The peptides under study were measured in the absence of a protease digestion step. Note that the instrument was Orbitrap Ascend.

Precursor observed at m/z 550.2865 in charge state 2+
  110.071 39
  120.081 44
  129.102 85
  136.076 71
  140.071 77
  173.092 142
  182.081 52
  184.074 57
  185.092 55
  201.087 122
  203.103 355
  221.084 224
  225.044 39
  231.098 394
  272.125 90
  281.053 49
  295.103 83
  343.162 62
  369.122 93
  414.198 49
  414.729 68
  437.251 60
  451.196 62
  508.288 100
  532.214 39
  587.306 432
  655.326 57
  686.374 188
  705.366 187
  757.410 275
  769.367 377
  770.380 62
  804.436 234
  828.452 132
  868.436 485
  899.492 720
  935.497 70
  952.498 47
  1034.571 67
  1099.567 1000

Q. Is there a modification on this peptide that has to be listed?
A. Nope.

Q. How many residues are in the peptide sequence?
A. Length: 11 residues.

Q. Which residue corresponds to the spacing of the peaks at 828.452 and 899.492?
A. The gap equals 71.040 and corresponds to alanine (A), which has a residue mass of 71.037.

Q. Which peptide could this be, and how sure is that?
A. AEAAAVHGARF
Probability: 0.99

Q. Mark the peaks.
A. 110.071 imm(H) | 120.081 imm(F) | 173.092 a2+ | 201.087 b2+ | 272.125 b3+ | 343.162 b4+ | 414.198 b5+ | 414.729 y8++ | 587.306 y5+ | 686.374 y6+ | 757.410 y7+ | 828.452 y8+ | 899.492 y9+ | 1099.567 precursor+
Probably mixed in: TEVNM[Oxidation]ARVY/2 at m/z 549.77, with 182.081 y1+ | 231.098 b2+ | 437.251 y3+ | 508.288 y4+ | 655.326 y5+ | 769.367 y6+ | 868.436 y7+